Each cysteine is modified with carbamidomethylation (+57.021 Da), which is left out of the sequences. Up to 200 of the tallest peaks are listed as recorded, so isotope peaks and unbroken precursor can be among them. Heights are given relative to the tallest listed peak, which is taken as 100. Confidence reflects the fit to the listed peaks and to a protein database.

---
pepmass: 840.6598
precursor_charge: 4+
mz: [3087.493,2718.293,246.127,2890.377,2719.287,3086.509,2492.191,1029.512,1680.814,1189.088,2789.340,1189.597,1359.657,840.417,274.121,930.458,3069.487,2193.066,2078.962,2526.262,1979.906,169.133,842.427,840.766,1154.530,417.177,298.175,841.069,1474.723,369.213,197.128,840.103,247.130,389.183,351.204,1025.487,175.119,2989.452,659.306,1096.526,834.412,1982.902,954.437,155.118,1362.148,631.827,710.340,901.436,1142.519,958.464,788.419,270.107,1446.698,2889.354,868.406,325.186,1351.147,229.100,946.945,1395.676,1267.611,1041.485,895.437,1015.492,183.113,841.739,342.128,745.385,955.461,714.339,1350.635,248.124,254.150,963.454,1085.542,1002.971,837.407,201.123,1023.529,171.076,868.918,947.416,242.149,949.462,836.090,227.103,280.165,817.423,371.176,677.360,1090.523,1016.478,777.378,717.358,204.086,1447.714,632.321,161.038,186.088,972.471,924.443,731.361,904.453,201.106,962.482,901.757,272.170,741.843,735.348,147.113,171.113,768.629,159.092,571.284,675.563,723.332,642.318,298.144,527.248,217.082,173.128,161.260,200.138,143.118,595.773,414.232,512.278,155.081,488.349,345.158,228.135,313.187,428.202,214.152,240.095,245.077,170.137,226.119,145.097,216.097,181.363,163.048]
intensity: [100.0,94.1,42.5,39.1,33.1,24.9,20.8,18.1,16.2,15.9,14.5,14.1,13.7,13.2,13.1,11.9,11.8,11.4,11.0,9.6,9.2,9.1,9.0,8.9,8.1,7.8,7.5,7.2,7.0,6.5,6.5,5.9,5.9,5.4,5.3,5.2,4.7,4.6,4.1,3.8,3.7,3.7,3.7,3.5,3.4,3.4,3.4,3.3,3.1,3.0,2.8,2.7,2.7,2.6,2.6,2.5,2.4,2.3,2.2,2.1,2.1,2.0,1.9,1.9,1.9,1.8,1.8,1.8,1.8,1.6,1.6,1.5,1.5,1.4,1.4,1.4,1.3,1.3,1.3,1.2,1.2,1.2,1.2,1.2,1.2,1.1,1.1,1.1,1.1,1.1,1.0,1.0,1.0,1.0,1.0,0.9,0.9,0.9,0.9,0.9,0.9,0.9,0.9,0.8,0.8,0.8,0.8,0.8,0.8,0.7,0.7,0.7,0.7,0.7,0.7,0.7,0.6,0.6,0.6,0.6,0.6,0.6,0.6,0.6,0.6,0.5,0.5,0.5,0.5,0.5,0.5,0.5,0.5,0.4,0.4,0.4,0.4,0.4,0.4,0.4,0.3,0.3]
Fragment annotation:
m/z 2718.29: y24
m/z 246.13: a2
m/z 2890.38: y26
m/z 2719.29: y24+i
m/z 3086.51: y28
m/z 2492.19: y22
m/z 1029.51: y28(3+)
m/z 1189.09: y21(2+)
m/z 2789.34: y25
m/z 1189.60: y21(2+)+i
m/z 1359.66: y24(2+)
m/z 274.12: b2
m/z 930.46: y25(3+)
m/z 3069.49: y28-NH3
m/z 2078.96: y18
m/z 1979.91: y17
m/z 169.13: int PV-CO
m/z 298.18: int PVT
m/z 1474.72: y12
m/z 369.21: int PVTA
m/z 197.13: int PV
m/z 247.13: a2+i
m/z 175.12: y1
m/z 2989.45: y27
m/z 1096.53: y19(2+)
m/z 631.83: y10(2+)
m/z 868.41: b8
m/z 1351.15: y24-H2O(2+)+i
m/z 946.95: y16(2+)
m/z 183.11: int VT-H2O
m/z 342.13: int PEN(deam)
m/z 1350.64: y24-H2O(2+)
m/z 201.12: int VT
m/z 227.10: int PE
m/z 280.17: int PVT-H2O
m/z 371.18: b3
m/z 677.36: y6
m/z 186.09: int GQ
m/z 731.36: y19(3+)
m/z 171.11: int AV
m/z 571.28: b5
m/z 642.32: b6
m/z 527.25: int PEN(deam)GK
m/z 217.08: int EN(deam)-CO
m/z 173.13: int VT-CO
m/z 143.12: int AV-CO
m/z 245.08: int EN(deam)
m/z 170.14: int PV-CO+i
ID: CLPVTAPEN(deam)GKIVSSAMEPDREYHFGQAVR (near certain)
Chemical formula: C145H227N41O47S2
Calculated mass: 3358.6074 Da
Precursor error: +0.8 ppm
Share of listed intensity explained: 59%
Backbone bonds with an ion: 15 of 29
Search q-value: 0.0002
Source protein: Complement factor H (CFH, P08603)
Observed mass: 3358.610 Da
Stretches of unproven order: C1-L2, P7-E8, G10-K11, S15-E18, P19-D20, R21-H24, F25-V29

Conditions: The origin of the sample is Homo sapiens. Recorded for this sample: material: kidney glomeruli (laser-microdissected, FFPE biopsy); clinical group: membranous nephropathy. Proteins were proteolysed with trypsin. The peptides were measured on Q Exactive.